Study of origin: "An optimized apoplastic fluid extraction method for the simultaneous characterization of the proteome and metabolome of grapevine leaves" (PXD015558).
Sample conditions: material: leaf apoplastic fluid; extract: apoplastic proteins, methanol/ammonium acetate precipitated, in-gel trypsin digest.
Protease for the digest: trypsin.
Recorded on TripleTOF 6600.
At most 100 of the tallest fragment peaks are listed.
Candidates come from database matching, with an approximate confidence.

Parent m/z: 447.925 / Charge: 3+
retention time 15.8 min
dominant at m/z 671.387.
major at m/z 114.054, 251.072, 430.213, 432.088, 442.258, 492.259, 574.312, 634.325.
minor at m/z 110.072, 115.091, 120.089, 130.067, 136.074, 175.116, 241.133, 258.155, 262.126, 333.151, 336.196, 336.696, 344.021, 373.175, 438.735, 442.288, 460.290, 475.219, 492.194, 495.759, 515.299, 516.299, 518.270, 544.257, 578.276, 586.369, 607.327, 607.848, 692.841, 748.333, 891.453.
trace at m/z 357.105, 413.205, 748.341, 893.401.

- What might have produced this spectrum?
  TRN(deam)GIKPNSVVR, fairly high, 95%

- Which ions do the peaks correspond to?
  175.116 -> y1 | 241.133 -> b2-NH3 | 258.155 -> b2 | 336.196 -> b6^2 | 373.175 -> b3 | 430.213 -> b4 | 442.258 -> parent-NH3^3 | 442.288 -> y4-H2O | 460.290 -> y4 | 574.312 -> y5 | 671.387 -> b6

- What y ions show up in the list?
  y1, y4 and y5.

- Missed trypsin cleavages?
  1 altogether: after R2.

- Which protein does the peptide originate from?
  Alpha-amylase (VitviT2T_003515, A0ABY9BNL8), residues 363 to 374.

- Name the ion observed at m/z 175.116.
  m/z 175.116 is due to y1, that is, the last residue (R), charge 1+.